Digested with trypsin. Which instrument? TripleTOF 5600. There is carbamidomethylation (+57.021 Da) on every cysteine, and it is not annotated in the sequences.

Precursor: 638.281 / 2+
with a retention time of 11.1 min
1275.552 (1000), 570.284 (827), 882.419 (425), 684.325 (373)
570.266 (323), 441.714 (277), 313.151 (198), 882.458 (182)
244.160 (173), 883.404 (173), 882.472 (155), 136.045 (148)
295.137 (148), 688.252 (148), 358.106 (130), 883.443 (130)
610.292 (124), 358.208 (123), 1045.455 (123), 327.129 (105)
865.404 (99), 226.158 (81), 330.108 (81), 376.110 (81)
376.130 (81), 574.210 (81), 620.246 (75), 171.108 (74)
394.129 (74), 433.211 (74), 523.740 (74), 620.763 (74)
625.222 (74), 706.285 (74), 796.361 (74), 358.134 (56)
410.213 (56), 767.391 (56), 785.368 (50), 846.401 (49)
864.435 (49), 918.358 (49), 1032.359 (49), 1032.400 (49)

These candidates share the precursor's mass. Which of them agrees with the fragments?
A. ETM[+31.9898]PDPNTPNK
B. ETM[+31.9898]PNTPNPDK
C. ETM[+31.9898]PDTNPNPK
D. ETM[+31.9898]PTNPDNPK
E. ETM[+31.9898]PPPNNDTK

Answer: D

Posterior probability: 90%
Annotated peaks: y(2)-H2O+ at 226.158, y(2)+ at 244.160, internal PTN-H2O at 295.137, internal PTN at 313.151, internal NPD at 327.129, y(3)+ at 358.208, b(3)-H2O+ at 376.110, b(3)+ at 394.129, y(8)-NH3++ at 433.211, y(8)++ at 441.714, y(5)+ at 570.284, b(5)-H2O+ at 574.210, y(6)+ at 684.325, b(6)-H2O+ at 688.252, b(6)+ at 706.285, y(7)-H2O+ at 767.391, y(7)+ at 785.368, y(8)-H2O+ at 864.435, y(8)-NH3+ at 865.404, y(8)+ at 882.419, b(8)+ at 918.358, b(9)+ at 1032.400, y(9)+ at 1045.455, parent+ at 1275.552